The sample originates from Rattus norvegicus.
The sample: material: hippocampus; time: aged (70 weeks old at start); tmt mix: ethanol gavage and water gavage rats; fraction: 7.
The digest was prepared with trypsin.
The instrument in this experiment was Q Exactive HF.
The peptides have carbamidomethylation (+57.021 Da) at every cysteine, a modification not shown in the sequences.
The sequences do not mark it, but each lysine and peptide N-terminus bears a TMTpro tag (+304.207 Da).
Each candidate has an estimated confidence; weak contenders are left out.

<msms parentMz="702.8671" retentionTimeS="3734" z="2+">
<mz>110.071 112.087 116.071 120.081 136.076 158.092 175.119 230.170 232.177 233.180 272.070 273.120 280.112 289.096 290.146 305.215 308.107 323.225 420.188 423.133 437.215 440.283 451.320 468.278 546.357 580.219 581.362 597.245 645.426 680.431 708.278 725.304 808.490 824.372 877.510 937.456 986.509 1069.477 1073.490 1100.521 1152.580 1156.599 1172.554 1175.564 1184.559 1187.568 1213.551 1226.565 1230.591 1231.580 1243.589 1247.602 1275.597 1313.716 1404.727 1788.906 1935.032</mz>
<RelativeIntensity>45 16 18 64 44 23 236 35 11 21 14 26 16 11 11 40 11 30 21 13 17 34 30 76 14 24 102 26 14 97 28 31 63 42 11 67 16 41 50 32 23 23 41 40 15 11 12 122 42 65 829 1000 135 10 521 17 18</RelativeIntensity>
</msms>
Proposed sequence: YLVQCFDR
Est. probability: 0.99
Close rivals: none
Modifications: only the fixed ones
Calculated monoisotopic mass: 1403.7192 Da
Precursor mass error: +0.3 ppm
Backbone bonds with an ion: 7 of 7
Protein match: Guanine nucleotide-binding protein subunit alpha-12 (Gna12, Q63210)
Protein positions: 328-335
Species: Rattus norvegicus
Labelled peaks:
m/z 1404.727: parent
m/z 175.119: y1
m/z 581.362: b2
m/z 680.431: b3
m/z 468.278: b1
m/z 937.456: y7
m/z 120.081: imm F
m/z 808.490: b4
m/z 136.076: imm Y
m/z 824.372: y6
m/z 305.215: whole tag
m/z 440.283: a1
m/z 725.304: y5
m/z 708.278: y5-NH3
m/z 597.245: y4
m/z 273.120: y2-NH3
m/z 580.219: y4-NH3
m/z 158.092: y1-NH3
m/z 420.188: y3-NH3
m/z 437.215: y3
m/z 112.087: imm R-NH3
m/z 423.133: int. CFD
m/z 290.146: y2